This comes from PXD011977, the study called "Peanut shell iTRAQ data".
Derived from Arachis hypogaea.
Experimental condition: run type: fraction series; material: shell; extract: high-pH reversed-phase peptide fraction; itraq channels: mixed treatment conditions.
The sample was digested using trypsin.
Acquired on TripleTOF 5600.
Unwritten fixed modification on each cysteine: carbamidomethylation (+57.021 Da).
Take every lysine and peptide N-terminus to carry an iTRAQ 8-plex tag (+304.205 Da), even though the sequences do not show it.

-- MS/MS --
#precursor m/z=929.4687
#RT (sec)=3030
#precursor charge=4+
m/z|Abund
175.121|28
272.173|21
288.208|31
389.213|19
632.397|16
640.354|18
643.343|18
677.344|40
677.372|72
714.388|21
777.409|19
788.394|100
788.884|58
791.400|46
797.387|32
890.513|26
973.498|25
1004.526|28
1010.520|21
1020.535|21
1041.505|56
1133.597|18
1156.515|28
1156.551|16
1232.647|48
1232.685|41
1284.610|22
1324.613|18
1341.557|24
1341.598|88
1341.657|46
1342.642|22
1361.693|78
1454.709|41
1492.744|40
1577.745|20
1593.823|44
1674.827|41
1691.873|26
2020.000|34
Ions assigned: 175.121 [y(1)] | 288.208 [y(2)] | 677.372 [y(5)] | 791.400 [y(6)] | 1041.505 [y(8)] | 1156.515 [y(9)] | 1284.610 [y(10)] | 1341.598 [y(11)] | 1454.709 [y(12)] | 640.354 [b(3)] | 777.409 [b(4)] | 389.213 [b(4)^2] | 890.513 [b(5)] | 1232.647 [b(8)] | 1361.693 [b(9)] | 1492.744 [b(10)] | 797.387 [b(11)^2] | 2020.000 [b(15)] | 1010.520 [b(15)^2] | 788.394 [b(11)-H2O^2] | 788.884 [b(11)-NH3^2] | 1674.827 [b(12)-H2O]
Putative peptide: AYTHINLDEMTVQQALQLGQDSYNPYELR [99%]
Mods: only the fixed ones
Chemical formula: C156[13C]7H252N43[15N]O53S
Theoretical neutral mass: 3713.8302 Da
Error: +4.2 ppm
Matched intensity: 67%
Bonds covered: 17 of 28
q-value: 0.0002
Neutral mass: 3713.846 Da